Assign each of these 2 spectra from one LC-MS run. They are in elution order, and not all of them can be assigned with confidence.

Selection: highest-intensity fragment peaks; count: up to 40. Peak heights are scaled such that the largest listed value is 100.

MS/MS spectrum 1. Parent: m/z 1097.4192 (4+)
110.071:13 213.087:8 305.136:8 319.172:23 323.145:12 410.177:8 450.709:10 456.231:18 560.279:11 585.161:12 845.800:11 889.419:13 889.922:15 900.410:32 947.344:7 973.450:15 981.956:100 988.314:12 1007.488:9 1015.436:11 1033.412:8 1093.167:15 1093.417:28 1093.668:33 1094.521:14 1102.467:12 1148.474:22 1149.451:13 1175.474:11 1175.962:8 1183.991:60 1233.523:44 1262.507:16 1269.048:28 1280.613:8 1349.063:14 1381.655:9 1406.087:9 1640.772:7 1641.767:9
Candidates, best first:
1. C(pyrocam)DGGPDC(cam)KDKSDEENC(cam)AVATC(cam)RPDEFQC(cam)SDGNC(cam)IHGSR | 35%
2. other | 65%
Measured neutral mass: 4385.648 Da
Peak assignments:
m/z 110.07: Imm-H
m/z 213.09: int PD
m/z 319.17: y3
m/z 450.71: y8^2+
m/z 456.23: y4
m/z 585.16: b6
m/z 845.80: b15^2+
m/z 900.41: y8
m/z 988.31: b9
m/z 1015.44: y9
m/z 1093.17: p-NH3^4+
m/z 1093.42: p-NH3^4+ isotope
m/z 1093.67: p-NH3^4+ 2nd isotope
m/z 1102.47: y10
m/z 1148.47: y19^2+
m/z 1175.47: y20-NH3^2+
m/z 1183.99: y20^2+
m/z 1233.52: y21^2+
m/z 1262.51: y11
m/z 1269.05: y22^2+
m/z 1349.06: y23^2+
m/z 1406.09: y24^2+

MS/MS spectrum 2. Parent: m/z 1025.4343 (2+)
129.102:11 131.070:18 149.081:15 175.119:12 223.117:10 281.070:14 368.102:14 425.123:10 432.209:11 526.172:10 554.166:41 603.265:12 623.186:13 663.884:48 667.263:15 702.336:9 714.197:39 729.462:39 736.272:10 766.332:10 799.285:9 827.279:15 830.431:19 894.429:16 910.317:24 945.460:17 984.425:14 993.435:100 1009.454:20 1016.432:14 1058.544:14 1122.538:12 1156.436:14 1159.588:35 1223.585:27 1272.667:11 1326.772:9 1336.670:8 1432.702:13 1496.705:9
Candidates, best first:
1. C(pyrocam)HSGEC(cam)ITLDKVC(cam)NM(ox)AR | 75%
2. other | 25%
Measured neutral mass: 2048.854 Da
Peak assignments:
m/z 175.12: y1
m/z 281.07: b2
m/z 368.10: b3
m/z 425.12: b4
m/z 526.17: a5
m/z 554.17: b5
m/z 603.27: y5-CH4SO
m/z 667.26: y5
m/z 702.34: y6-CH4SO
m/z 714.20: b6
m/z 766.33: y6
m/z 799.29: a7
m/z 827.28: b7
m/z 830.43: y7-CH4SO
m/z 894.43: y7
m/z 910.32: b8-H2O
m/z 945.46: y8-CH4SO
m/z 993.44: p-CH4SO^2+
m/z 1009.45: y8
m/z 1016.43: p-H2O^2+
m/z 1058.54: y9-CH4SO
m/z 1122.54: y9
m/z 1156.44: b10
m/z 1159.59: y10-CH4SO
m/z 1223.59: y10
m/z 1272.67: y11-CH4SO
m/z 1336.67: y11
m/z 1432.70: y12-CH4SO
m/z 1496.71: y12

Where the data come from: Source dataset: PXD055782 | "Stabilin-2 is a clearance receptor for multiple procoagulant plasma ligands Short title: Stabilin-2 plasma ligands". This sample is of Homo sapiens origin. Recorded for this sample: material: cultured cells incubated with human plasma; treatment: human plasma and biotin (TurboID proximity labeling); extract: streptavidin pull-down of biotinylated proteins. The protein sample was treated with trypsin for digestion. How were the spectra acquired? On Q Exactive, using HCD.